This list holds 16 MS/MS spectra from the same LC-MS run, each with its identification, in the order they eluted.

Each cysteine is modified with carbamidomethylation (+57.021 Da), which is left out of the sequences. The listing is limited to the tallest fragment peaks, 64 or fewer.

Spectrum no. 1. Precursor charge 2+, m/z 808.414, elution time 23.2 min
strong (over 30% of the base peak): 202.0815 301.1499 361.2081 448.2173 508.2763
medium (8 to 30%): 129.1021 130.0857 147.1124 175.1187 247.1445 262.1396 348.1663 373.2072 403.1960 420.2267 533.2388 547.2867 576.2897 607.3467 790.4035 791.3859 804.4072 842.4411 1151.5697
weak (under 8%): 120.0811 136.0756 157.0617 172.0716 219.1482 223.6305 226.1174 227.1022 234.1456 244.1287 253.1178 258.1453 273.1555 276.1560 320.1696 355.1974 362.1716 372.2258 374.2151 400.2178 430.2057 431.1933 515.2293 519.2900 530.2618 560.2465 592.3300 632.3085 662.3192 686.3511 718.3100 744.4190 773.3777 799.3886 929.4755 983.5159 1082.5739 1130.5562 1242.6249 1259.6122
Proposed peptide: KVQENSSPLVCPEK picked at isotope +1
Assignment confidence: 0.99
Peaks accounted for: 147.1124 = y1, 276.1560 = y2, 373.2072 = y3, 533.2388 = y4, 632.3085 = y5, 842.4411 = y7, 929.4755 = y8, 1130.5562 = y10, 1259.6122 = y11, 686.3511 = b6, 773.3777 = b7, 983.5159 = b9, 1082.5739 = b10, 1242.6249 = b11, 129.1021 = y1-H2O, 130.0857 = y1-NH3, 258.1453 = y2-H2O, 355.1974 = y3-H2O, 515.2293 = y4-H2O, 799.3886 = prec-NH3(2+)

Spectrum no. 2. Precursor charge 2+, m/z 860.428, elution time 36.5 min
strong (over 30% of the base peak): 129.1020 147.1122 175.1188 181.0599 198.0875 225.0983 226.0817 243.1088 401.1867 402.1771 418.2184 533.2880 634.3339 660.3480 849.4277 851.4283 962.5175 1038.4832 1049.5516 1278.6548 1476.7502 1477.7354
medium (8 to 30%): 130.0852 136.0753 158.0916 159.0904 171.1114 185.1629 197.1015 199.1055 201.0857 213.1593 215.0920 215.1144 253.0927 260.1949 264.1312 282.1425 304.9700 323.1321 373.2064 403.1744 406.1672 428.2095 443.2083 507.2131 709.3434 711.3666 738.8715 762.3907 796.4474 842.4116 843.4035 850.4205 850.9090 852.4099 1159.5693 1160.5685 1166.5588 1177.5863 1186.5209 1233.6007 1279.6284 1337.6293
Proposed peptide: QNPTTQSLSQTGSELK picked at isotope +1
Assignment confidence: 0.99
Peaks accounted for: 147.1122 = y1, 260.1949 = y2, 533.2880 = y5, 634.3339 = y6, 762.3907 = y7, 849.4277 = y8, 962.5175 = y9, 1049.5516 = y10, 1177.5863 = y11, 1278.6548 = y12, 1476.7502 = y14, 738.8715 = y14(2+), 243.1088 = b2, 129.1020 = y1-H2O, 130.0852 = y1-NH3, 1160.5685 = y11-NH3, 225.0983 = b2-H2O, 226.0817 = b2-NH3, 323.1321 = b3-NH3, 852.4099 = b8-H2O, 215.1144 = a2, 851.4283 = prec-NH3(2+), 428.2095 = internal PTTQ

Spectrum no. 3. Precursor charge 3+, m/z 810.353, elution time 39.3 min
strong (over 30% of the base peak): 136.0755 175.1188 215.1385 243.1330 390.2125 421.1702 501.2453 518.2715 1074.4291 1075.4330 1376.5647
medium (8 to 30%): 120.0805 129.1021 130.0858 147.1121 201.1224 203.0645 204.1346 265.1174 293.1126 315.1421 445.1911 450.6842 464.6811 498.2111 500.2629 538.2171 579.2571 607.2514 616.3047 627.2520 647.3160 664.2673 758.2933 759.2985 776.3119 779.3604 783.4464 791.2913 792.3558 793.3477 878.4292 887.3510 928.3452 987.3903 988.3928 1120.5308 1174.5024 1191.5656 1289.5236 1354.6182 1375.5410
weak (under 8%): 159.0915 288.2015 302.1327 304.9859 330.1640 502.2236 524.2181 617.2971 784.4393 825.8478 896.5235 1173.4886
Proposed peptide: TREN(+0.98)ECHFYAGGQVYPGEASR
Assignment confidence: 0.95
Peaks accounted for: 175.1188 = y1, 616.3047 = y6, 779.3604 = y7, 878.4292 = y8, 1120.5308 = y11, 1191.5656 = y12, 1354.6182 = y13, 502.2236 = b4, 791.2913 = b6, 928.3452 = b7, 464.6811 = b7(2+), 1075.4330 = b8, 538.2171 = b8(2+), 776.3119 = b13(2+), 825.8478 = b14(2+), 501.2453 = y5-H2O, 120.0805 = immonium F, 136.0755 = immonium Y

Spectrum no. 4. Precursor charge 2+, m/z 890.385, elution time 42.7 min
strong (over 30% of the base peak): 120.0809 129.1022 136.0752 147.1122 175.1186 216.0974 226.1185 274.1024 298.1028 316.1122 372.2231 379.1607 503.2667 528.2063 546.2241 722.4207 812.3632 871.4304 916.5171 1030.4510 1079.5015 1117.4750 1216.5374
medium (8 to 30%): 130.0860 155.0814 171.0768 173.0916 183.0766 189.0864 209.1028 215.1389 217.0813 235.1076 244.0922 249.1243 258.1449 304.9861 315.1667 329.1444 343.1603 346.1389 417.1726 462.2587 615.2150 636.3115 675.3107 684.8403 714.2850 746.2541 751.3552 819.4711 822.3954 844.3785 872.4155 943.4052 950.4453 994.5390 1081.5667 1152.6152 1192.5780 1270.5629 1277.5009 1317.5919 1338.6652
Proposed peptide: EAN(+0.98)FTVSSMHGDMPQK
Assignment confidence: 0.99
Peaks accounted for: 147.1122 = y1, 372.2231 = y3, 503.2667 = y4, 675.3107 = y6, 812.3632 = y7, 943.4052 = y8, 1030.4510 = y9, 1117.4750 = y10, 1216.5374 = y11, 1317.5919 = y12, 316.1122 = b3, 1277.5009 = b12, 129.1022 = y1-H2O, 130.0860 = y1-NH3, 258.1449 = y2-NH3, 183.0766 = b2-H2O, 298.1028 = b3-H2O, 546.2241 = b5-H2O, 173.0916 = a2, 120.0809 = immonium F

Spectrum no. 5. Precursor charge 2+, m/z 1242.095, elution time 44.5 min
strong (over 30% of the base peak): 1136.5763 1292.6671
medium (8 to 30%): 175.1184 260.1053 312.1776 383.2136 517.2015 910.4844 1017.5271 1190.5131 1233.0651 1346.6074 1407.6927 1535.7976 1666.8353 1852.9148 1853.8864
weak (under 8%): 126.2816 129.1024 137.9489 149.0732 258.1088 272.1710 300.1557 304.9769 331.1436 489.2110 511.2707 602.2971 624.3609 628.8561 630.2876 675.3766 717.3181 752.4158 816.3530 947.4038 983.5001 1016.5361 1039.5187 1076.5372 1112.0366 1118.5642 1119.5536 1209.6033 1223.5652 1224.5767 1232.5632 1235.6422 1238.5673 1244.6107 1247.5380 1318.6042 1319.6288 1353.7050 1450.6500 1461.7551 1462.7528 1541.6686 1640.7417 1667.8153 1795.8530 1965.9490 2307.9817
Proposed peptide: MQAGEIGEMKDGVPEGTQLQAHR picked at isotope +1
Assignment confidence: 0.99
Peaks accounted for: 175.1184 = y1, 312.1776 = y2, 383.2136 = y3, 511.2707 = y4, 624.3609 = y5, 752.4158 = y6, 910.4844 = y8, 1039.5187 = y9, 1136.5763 = y10, 1235.6422 = y11, 1292.6671 = y12, 1407.6927 = y13, 1535.7976 = y14, 1666.8353 = y15, 1795.8530 = y16, 1852.9148 = y17, 1965.9490 = y18, 983.5001 = y18(2+), 1076.5372 = y20(2+), 1112.0366 = y21(2+), 260.1053 = b2, 331.1436 = b3, 517.2015 = b5, 630.2876 = b6, 816.3530 = b8, 947.4038 = b9, 1190.5131 = b11, 1247.5380 = b12, 1346.6074 = b13, 1118.5642 = y10-H2O, 1119.5536 = y10-NH3, 489.2110 = a5, 602.2971 = a6, 1318.6042 = a13, 1233.0651 = prec-NH3(2+), 258.1088 = internal AGE, 300.1557 = internal GEI

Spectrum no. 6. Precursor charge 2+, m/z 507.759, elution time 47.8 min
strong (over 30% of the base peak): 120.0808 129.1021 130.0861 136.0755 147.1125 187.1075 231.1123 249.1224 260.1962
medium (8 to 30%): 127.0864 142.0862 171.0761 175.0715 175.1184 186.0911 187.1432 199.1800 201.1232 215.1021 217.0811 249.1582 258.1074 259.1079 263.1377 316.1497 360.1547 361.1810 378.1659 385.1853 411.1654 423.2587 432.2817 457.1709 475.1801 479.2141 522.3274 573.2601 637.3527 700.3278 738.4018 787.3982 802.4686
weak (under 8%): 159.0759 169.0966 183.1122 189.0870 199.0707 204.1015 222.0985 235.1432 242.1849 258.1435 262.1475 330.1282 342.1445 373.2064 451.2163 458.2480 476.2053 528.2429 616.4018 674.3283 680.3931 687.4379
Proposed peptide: EFTN(+0.98)VYIK
Assignment confidence: 0.99
Peaks accounted for: 147.1125 = y1, 260.1962 = y2, 423.2587 = y3, 522.3274 = y4, 637.3527 = y5, 738.4018 = y6, 378.1659 = b3, 129.1021 = y1-H2O, 130.0861 = y1-NH3, 242.1849 = y2-H2O, 259.1079 = b2-H2O, 360.1547 = b3-H2O, 475.1801 = b4-H2O, 249.1224 = a2, 187.1075 = internal N(+0.98)V-CO, 189.0870 = internal TN(+0.98)-CO, 199.0707 = internal TN(+0.98)-H2O, 215.1021 = internal N(+0.98)V, 217.0811 = internal TN(+0.98), 235.1432 = internal VY-CO, 263.1377 = internal VY, 316.1497 = internal TN(+0.98)V, 479.2141 = internal TN(+0.98)VY, 120.0808 = immonium F, 136.0755 = immonium Y

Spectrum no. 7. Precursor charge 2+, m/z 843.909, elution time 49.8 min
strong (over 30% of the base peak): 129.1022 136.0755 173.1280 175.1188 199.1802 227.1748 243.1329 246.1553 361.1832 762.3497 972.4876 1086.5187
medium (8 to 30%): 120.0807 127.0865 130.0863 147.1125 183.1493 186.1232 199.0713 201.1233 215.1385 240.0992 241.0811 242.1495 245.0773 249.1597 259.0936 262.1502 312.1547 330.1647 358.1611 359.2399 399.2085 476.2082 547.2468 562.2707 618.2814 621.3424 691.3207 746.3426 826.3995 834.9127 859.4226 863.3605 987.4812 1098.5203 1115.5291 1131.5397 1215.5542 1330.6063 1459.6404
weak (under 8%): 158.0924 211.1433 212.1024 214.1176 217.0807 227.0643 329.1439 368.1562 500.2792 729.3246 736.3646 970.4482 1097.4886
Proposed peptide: ILEDENPLAEYHSR picked at isotope +1
Assignment confidence: 0.99
Peaks accounted for: 175.1188 = y1, 262.1502 = y2, 399.2085 = y3, 562.2707 = y4, 691.3207 = y5, 762.3497 = y6, 972.4876 = y8, 1330.6063 = y11, 1459.6404 = y12, 227.1748 = b2, 158.0924 = y1-NH3, 199.1802 = a2, 358.1611 = internal LED, 136.0755 = immonium Y

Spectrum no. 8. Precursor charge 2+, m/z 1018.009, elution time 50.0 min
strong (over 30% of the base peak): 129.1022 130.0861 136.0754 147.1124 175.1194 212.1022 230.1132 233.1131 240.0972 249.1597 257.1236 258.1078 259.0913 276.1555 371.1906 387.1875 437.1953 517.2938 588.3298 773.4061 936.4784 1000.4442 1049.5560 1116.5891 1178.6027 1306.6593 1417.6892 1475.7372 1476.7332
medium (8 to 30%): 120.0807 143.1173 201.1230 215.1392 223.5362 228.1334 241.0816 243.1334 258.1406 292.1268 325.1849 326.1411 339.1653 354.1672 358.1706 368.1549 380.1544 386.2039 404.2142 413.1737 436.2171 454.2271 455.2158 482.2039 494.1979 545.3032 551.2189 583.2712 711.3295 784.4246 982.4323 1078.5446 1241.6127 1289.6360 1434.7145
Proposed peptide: QELTQQQEIYGQALQEK picked at isotope +1
Assignment confidence: 0.99
Peaks accounted for: 147.1124 = y1, 276.1555 = y2, 404.2142 = y3, 517.2938 = y4, 588.3298 = y5, 773.4061 = y7, 936.4784 = y8, 1049.5560 = y9, 1178.6027 = y10, 1306.6593 = y11, 1434.7145 = y12, 258.1078 = b2, 371.1906 = b3, 129.1022 = y1-H2O, 130.0861 = y1-NH3, 258.1406 = y2-H2O, 386.2039 = y3-H2O, 387.1875 = y3-NH3, 1289.6360 = y11-NH3, 1417.6892 = y12-NH3, 240.0972 = b2-H2O, 241.0816 = b2-NH3, 354.1672 = b3-NH3, 454.2271 = b4-H2O, 455.2158 = b4-NH3, 583.2712 = b5-NH3, 711.3295 = b6-NH3, 230.1132 = a2, 215.1392 = internal LT, 243.1334 = internal EL, 257.1236 = internal QQ, 358.1706 = internal TQQ, 136.0754 = immonium Y

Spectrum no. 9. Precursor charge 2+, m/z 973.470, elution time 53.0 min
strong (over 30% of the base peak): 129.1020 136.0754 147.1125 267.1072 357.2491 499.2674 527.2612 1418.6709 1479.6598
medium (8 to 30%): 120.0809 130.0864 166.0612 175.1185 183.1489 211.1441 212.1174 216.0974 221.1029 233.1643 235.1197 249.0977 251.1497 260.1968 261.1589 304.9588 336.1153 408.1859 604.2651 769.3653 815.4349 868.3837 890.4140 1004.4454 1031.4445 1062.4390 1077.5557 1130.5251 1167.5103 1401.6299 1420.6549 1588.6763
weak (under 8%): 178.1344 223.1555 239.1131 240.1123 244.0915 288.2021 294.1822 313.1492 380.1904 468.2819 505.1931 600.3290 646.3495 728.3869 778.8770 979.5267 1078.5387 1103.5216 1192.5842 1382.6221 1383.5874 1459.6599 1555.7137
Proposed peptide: FLEHPEDYVSQNEPLK picked at isotope +1
Assignment confidence: 0.99
Peaks accounted for: 147.1125 = y1, 260.1968 = y2, 357.2491 = y3, 600.3290 = y5, 728.3869 = y6, 815.4349 = y7, 1077.5557 = y9, 1192.5842 = y10, 1418.6709 = y12, 261.1589 = b2, 527.2612 = b4, 868.3837 = b7, 1031.4445 = b8, 1130.5251 = b9, 1459.6599 = b12, 1588.6763 = b13, 129.1020 = y1-H2O, 130.0864 = y1-NH3, 468.2819 = y4-H2O, 769.3653 = y13-H2O(2+), 233.1643 = a2, 499.2674 = a4, 183.1489 = internal PL-CO, 211.1441 = internal PL, 216.0974 = internal SQ, 235.1197 = internal HP, 239.1131 = internal EH-CO, 244.0915 = internal NE, 249.0977 = internal EH-H2O, 267.1072 = internal EH, 380.1904 = internal LEH, 505.1931 = internal PEDY, 120.0809 = immonium F, 136.0754 = immonium Y

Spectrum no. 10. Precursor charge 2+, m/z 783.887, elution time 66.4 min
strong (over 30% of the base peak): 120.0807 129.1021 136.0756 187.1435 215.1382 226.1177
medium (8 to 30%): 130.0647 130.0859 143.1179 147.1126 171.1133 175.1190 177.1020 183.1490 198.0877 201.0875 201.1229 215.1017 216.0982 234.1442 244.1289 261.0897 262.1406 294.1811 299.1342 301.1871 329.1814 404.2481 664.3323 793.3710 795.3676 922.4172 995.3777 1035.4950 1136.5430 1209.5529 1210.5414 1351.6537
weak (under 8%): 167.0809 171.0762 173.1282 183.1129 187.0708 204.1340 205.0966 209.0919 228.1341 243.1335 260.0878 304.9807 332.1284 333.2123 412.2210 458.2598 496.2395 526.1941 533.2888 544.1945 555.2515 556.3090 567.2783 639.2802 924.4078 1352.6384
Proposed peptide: TLNTTIEEMEAVSK picked at isotope +1
Assignment confidence: 0.99
Peaks accounted for: 147.1126 = y1, 234.1442 = y2, 333.2123 = y3, 404.2481 = y4, 533.2888 = y5, 664.3323 = y6, 793.3710 = y7, 922.4172 = y8, 1035.4950 = y9, 1136.5430 = y10, 215.1382 = b2, 329.1814 = b3, 129.1021 = y1-H2O, 130.0859 = y1-NH3, 412.2210 = b4-H2O, 187.1435 = a2, 301.1871 = a3, 332.1284 = internal MEA

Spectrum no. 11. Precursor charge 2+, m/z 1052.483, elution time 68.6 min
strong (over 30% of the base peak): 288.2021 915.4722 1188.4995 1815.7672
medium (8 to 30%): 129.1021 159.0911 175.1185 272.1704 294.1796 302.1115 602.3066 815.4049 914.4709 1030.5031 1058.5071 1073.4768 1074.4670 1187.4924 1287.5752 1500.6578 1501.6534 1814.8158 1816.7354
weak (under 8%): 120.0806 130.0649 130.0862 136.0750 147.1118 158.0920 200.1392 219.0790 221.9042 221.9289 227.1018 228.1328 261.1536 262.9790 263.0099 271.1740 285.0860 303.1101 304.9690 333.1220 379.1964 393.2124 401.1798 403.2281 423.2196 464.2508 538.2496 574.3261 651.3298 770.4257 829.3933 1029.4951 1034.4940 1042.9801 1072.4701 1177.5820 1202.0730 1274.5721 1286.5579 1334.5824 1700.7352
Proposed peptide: SMNLRPEEDDVPWEDLR picked at isotope +3
Assignment confidence: 0.99
Peaks accounted for: 175.1185 = y1, 288.2021 = y2, 403.2281 = y3, 815.4049 = y6, 914.4709 = y7, 1029.4951 = y8, 219.0790 = b2, 333.1220 = b3, 602.3066 = b5, 1072.4701 = b9, 1187.4924 = b10, 1286.5579 = b11, 158.0920 = y1-NH3, 271.1740 = y2-NH3, 159.0911 = immonium W, 915.4722 = y7 iso1, 1030.5031 = y8 iso1, 1073.4768 = b9 iso1, 1188.4995 = b10 iso1

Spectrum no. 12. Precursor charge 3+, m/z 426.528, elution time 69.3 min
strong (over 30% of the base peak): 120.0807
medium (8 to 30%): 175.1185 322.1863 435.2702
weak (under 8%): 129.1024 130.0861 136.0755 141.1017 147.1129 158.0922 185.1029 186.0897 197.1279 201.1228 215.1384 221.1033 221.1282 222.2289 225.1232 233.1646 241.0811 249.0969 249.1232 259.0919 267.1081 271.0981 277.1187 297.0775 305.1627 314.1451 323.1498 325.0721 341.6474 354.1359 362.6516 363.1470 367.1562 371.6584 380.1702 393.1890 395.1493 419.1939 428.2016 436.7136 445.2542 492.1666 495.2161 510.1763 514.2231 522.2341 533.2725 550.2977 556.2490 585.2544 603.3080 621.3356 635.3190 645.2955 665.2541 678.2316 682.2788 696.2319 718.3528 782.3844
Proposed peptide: FEELNADLFR plus an aluminium ion in place of three protons (+23.958 Da), site not determined
Assignment confidence: 0.90
Peaks accounted for: 175.1185 = y1, 322.1863 = y2, 435.2702 = y3, 645.2955 = y5, 323.1498 = y5(2+), 380.1702 = y6(2+), 436.7136 = y7(2+), 277.1187 = b2, 158.0922 = y1-NH3, 305.1627 = y2-NH3, 556.2490 = y4-H2O, 314.1451 = y5-H2O(2+), 371.6584 = y6-NH3(2+), 428.2016 = y7-NH3(2+), 249.1232 = a2, 241.0811 = internal EE-H2O, 259.0919 = internal EE, 325.0721 = internal NAD(+23.96), 120.0807 = immonium F

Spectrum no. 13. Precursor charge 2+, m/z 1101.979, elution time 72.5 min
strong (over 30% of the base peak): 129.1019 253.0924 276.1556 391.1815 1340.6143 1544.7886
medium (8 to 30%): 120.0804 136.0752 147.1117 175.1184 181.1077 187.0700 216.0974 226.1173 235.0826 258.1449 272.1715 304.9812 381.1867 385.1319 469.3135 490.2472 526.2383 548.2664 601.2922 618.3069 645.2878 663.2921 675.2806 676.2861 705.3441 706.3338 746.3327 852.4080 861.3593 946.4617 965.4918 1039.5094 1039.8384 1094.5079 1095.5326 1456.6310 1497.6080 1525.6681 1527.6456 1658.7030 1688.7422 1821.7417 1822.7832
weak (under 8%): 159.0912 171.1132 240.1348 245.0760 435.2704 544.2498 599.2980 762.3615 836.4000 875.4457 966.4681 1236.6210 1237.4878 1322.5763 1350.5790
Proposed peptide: HDKYMADMDELFSQVDEK picked at isotope +2
Assignment confidence: 0.99
Peaks accounted for: 147.1117 = y1, 276.1556 = y2, 391.1815 = y3, 490.2472 = y4, 618.3069 = y5, 705.3441 = y6, 852.4080 = y7, 965.4918 = y8, 1340.6143 = y11, 253.0924 = b2, 381.1867 = b3, 544.2498 = b4, 675.2806 = b5, 746.3327 = b6, 861.3593 = b7, 129.1019 = y1-H2O, 258.1449 = y2-H2O, 601.2922 = y5-NH3, 1322.5763 = y11-H2O, 235.0826 = b2-H2O, 526.2383 = b4-H2O, 187.0700 = internal AD, 216.0974 = internal SQ, 245.0760 = internal DE, 120.0804 = immonium F, 136.0752 = immonium Y, 676.2861 = b5 iso1

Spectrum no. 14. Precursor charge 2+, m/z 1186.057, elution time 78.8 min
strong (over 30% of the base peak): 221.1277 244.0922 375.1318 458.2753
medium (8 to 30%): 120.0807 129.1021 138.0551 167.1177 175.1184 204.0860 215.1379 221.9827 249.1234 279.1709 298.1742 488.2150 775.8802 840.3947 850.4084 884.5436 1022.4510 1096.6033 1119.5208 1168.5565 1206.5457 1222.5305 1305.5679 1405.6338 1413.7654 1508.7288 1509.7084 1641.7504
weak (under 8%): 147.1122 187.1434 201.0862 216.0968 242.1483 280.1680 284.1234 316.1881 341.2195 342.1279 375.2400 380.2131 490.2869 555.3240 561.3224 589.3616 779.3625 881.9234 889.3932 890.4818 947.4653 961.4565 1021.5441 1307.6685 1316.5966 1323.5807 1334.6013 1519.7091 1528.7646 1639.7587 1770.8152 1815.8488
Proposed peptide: KVFT(+79.97)PPPNSASQAGDAETLTFI
Assignment confidence: 0.95
Peaks accounted for: 279.1709 = y2, 380.2131 = y3, 1815.8488 = y18, 375.2400 = b3, 961.4565 = b8, 1119.5208 = b10, 1206.5457 = b11, 1334.6013 = b12, 1405.6338 = b13, 889.3932 = b17(2+), 458.2753 = b4-H3PO4, 555.3240 = b5-H3PO4, 1021.5441 = b10-H3PO4, 1316.5966 = b12-H2O, 1307.6685 = b13-H3PO4, 775.8802 = b16-H3PO4(2+), 840.3947 = b17-H3PO4(2+), 947.4653 = b19-H3PO4(2+), 244.0922 = internal AGD, 120.0807 = immonium F

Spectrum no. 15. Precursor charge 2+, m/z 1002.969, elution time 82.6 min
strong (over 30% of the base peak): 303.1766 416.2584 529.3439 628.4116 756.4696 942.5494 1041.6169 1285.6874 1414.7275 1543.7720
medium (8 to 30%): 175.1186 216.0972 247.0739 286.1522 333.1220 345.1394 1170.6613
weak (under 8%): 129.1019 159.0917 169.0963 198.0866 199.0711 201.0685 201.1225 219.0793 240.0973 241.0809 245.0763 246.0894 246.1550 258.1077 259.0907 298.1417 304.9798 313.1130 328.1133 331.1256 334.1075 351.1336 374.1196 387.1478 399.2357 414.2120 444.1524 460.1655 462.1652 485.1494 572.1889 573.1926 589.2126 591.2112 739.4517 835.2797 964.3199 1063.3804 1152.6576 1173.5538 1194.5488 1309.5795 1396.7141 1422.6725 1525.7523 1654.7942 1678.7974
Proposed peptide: MN(+0.98)SQEEDEVWQVIIGAR
Assignment confidence: 0.98
Peaks accounted for: 175.1186 = y1, 246.1550 = y2, 303.1766 = y3, 416.2584 = y4, 529.3439 = y5, 628.4116 = y6, 756.4696 = y7, 942.5494 = y8, 1041.6169 = y9, 1170.6613 = y10, 1285.6874 = y11, 1414.7275 = y12, 1543.7720 = y13, 247.0739 = b2, 334.1075 = b3, 462.1652 = b4, 591.2112 = b5, 835.2797 = b7, 964.3199 = b8, 1063.3804 = b9, 286.1522 = y3-NH3, 399.2357 = y4-NH3, 1152.6576 = y10-H2O, 1396.7141 = y12-H2O, 1525.7523 = y13-H2O, 1654.7942 = y14-NH3, 444.1524 = b4-H2O, 573.1926 = b5-H2O, 219.0793 = a2, 198.0866 = internal SQ-H2O, 216.0972 = internal SQ, 240.0973 = internal QE-H2O, 241.0809 = internal EE-H2O, 245.0763 = internal ED, 258.1077 = internal QE, 259.0907 = internal EE, 313.1130 = internal N(+0.98)SQ-H2O, 331.1256 = internal N(+0.98)SQ, 345.1394 = internal SQE, 374.1196 = internal EED, 387.1478 = internal QEE, 414.2120 = internal VWQ, 460.1655 = internal N(+0.98)SQE, 159.0917 = immonium W

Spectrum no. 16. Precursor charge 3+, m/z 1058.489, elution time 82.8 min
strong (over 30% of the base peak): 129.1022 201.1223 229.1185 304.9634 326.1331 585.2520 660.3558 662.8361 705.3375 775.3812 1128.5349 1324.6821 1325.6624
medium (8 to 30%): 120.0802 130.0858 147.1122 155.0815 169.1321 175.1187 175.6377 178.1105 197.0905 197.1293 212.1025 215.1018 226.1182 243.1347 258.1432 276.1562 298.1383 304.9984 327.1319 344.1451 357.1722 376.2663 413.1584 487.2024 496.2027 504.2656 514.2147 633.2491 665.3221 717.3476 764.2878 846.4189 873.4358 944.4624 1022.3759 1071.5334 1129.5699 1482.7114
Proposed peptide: DLMSDAMEEIDLQQASAPVGPQAN(+0.98)GVLDEK picked at isotope +1
Assignment confidence: 0.90
Peaks accounted for: 147.1122 = y1, 276.1562 = y2, 504.2656 = y4, 660.3558 = y6, 775.3812 = y7, 846.4189 = y8, 1071.5334 = y10, 1128.5349 = y11, 1324.6821 = y13, 662.8361 = y13(2+), 229.1185 = b2, 633.2491 = b6, 764.2878 = b7, 1022.3759 = b9, 129.1022 = y1-H2O, 130.0858 = y1-NH3, 258.1432 = y2-H2O, 201.1223 = a2, 155.0815 = internal GP, 169.1321 = internal PV-CO, 197.1293 = internal PV, 226.1182 = internal PQ, 243.1347 = internal EI, 487.2024 = internal EEID

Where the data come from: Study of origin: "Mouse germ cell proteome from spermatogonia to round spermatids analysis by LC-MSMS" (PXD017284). The sample was sourced from Mus musculus. The sample: material: male germ cells; time: round spermatids; fraction: fraction 1. Cleavage enzyme: trypsin. The spectra come from Q Exactive HF, and fragmentation was by HCD.